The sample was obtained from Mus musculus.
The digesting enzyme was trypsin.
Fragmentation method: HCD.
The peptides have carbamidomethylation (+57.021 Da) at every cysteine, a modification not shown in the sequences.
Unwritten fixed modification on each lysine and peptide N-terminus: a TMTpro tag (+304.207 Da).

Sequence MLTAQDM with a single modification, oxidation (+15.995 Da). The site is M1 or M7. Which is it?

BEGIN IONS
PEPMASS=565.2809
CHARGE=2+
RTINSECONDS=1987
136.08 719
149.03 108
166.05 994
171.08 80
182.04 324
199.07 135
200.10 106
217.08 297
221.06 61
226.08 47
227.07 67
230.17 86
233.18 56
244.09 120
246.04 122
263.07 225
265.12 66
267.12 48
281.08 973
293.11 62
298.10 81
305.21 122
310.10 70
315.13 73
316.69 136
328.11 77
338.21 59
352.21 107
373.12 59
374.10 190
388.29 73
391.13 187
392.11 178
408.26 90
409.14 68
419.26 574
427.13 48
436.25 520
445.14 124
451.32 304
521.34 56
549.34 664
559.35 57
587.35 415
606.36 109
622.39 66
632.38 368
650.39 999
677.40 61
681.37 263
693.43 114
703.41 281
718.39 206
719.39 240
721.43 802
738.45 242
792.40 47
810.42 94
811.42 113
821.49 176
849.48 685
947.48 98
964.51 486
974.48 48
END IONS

Evidence: y1+ at 166.05, y2+ at 281.08 and b3+ at 650.39. Fits M7. Does not fit M1. Result: site M7, MLTAQDM[Oxidation].

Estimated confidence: 99%
Fragment assignments: 166.05 -> y1+, 200.10 -> internal-AQ, 217.08 -> y2-CH4SO+, 244.09 -> internal-QD, 263.07 -> y2-H2O+, 281.08 -> y2+, 305.21 -> tag ion, 315.13 -> internal-AQD, 391.13 -> y3-H2O+, 392.11 -> y3-NH3+, 408.26 -> a1+, 409.14 -> y3+, 436.25 -> b1+, 521.34 -> a2+, 549.34 -> b2+, 622.39 -> a3+, 632.38 -> b3-H2O+, 650.39 -> b3+, 693.43 -> a4+, 703.41 -> b4-H2O+, 721.43 -> b4+, 821.49 -> a5+, 849.48 -> b5+, 947.48 -> b6-NH3+, 964.51 -> b6+